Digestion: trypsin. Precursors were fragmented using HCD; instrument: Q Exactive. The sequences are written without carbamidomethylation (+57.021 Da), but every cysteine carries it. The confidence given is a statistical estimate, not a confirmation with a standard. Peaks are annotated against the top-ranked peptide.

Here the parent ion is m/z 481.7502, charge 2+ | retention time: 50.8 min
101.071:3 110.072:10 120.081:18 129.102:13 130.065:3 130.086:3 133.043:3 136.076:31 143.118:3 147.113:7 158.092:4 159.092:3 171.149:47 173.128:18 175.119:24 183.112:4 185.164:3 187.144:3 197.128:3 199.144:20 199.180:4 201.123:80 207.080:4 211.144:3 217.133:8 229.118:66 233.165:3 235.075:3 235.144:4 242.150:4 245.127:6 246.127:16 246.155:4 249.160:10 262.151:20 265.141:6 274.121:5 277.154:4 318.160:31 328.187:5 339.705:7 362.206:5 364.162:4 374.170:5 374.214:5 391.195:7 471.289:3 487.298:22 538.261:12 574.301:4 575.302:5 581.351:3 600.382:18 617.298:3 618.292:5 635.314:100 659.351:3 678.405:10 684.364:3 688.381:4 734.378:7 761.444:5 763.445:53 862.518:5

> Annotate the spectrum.
m/z 120.081: imm. F
m/z 158.092: y1-NH3
m/z 175.119: y1
m/z 197.128: internal-VP
m/z 201.123: a2
m/z 229.118: b2
m/z 245.127: y2-NH3
m/z 262.151: y2
m/z 318.160: y5 2+
m/z 328.187: b3
m/z 374.170: y3-NH3
m/z 391.195: y3
m/z 538.261: y4
m/z 617.298: y5-H2O
m/z 618.292: y5-NH3
m/z 635.314: y5
m/z 734.378: y6

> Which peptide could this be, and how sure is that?
- DLVPFESR, 99%

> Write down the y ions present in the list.
y1, y2, y3, y4, y5 and y6.

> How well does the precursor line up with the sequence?
The deviation from the calculated m/z of 481.7507 is -1.1 ppm.

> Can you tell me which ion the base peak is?
That peak, m/z 635.314, is y5: the last 5 residues (PFESR), charge 1+.